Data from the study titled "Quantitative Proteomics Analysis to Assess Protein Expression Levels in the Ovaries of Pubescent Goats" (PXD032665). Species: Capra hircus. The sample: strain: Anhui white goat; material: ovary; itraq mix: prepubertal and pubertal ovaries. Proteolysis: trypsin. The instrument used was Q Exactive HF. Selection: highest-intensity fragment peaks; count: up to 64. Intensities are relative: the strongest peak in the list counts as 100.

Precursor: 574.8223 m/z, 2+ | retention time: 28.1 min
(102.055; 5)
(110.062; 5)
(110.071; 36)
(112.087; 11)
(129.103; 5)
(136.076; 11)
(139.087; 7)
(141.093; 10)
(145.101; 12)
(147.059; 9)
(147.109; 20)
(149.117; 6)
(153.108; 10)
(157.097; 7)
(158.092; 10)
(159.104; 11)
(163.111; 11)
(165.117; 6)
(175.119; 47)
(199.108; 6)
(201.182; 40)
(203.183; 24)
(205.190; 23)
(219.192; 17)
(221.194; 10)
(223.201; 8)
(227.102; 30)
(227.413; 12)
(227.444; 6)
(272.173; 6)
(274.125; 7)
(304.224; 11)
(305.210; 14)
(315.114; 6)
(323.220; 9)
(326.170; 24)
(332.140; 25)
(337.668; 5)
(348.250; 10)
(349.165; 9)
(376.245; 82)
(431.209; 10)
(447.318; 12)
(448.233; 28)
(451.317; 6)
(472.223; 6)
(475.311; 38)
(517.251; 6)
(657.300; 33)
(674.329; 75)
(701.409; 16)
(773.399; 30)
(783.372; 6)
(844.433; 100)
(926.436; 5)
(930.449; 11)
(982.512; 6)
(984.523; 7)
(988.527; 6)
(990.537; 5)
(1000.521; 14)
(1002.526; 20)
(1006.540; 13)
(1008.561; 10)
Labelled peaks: 175.119 y1; 349.165 y2; 448.233 y3; 674.329 y5; 337.668 y5(2+); 773.399 y6; 376.245 b1; 475.311 b2; 701.409 b4; 158.092 y1-17; 332.140 y2-17; 431.209 y3-17; 657.300 y5-17; 348.250 a1; 447.318 a2; 326.170 int(VPE); 102.055 imm. E; 112.087 imm. R-17; 305.210 intact tag
Proposed peptide: (+304.21)-AVPEVC(+71.04)R
ID confidence: very likely, 90%
Competing matches: none found
Molecular formula: C42[13C]7H85N14[15N]O14S
Theoretical neutral mass: 1147.6326 Da
Mass error: -2.2 ppm
Explained intensity: 45%
Backbone bonds with an ion: 5 of 6
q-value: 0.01
Neutral mass: 1147.630 Da
Residues the ladder does not order: P3-E4